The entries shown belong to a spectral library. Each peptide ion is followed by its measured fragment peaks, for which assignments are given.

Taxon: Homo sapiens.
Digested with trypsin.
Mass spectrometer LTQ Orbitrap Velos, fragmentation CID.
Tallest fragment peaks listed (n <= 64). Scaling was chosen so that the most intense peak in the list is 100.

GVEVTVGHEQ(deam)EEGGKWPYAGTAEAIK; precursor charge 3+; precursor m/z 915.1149
371.1012 [5%]
468.2531 [3%]
567.3207 [4%] b6-H2O
603.8107 [8%] y11²⁺
689.3835 [7%] y7
724.8871 [3%] y14²⁺
760.4312 [7%]
769.3602 [3%] b15²⁺
779.4048 [5%] b8
780.3950 [5%] y15-H2O²⁺
787.0468 [3%]
787.3914 [4%]
788.8709 [3%]
789.4006 [5%] y15²⁺
814.9107 [3%]
820.0726 [6%] y23³⁺
848.4016 [12%]
853.3944 [17%] b16-H2O²⁺
857.4073 [5%]
862.3999 [46%] b16²⁺
863.0784 [7%] y24³⁺
874.4270 [5%]
882.4235 [3%]
896.4360 [3%]
897.4586 [5%]
897.9213 [3%]
905.4443 [4%]
923.4792 [3%] y9
953.4043 [4%]
982.9677 [5%] y18²⁺
1002.5162 [4%] y10-H2O
1020.5361 [100%] y10
1027.9717 [4%] b19²⁺
1037.4825 [5%] b10
1051.4950 [11%] y19²⁺
1056.9814 [3%]
1080.0077 [36%] y20²⁺
1084.5563 [4%]
1101.4998 [3%]
1121.4785 [3%]
1129.5452 [15%] y21²⁺
1139.4679 [4%]
1153.5183 [4%]
1166.5260 [9%] b11
1180.0636 [28%] y22²⁺
1185.6093 [5%]
1206.6172 [28%] y11
1207.0128 [4%]
1229.6112 [6%] y23²⁺
1242.5764 [5%] b24²⁺
1256.5884 [4%]
1257.0732 [8%]
1294.1093 [4%] y24²⁺
1294.6292 [6%]
1295.5784 [10%] b12
1299.1051 [3%] b25²⁺
1299.6206 [6%]
1352.6100 [5%] b13
1371.6976 [3%]
1409.6205 [10%] b14
1426.6439 [3%]
1537.7151 [9%] b15
1538.6958 [6%]
1539.7181 [3%]
Estimated confidence: 95%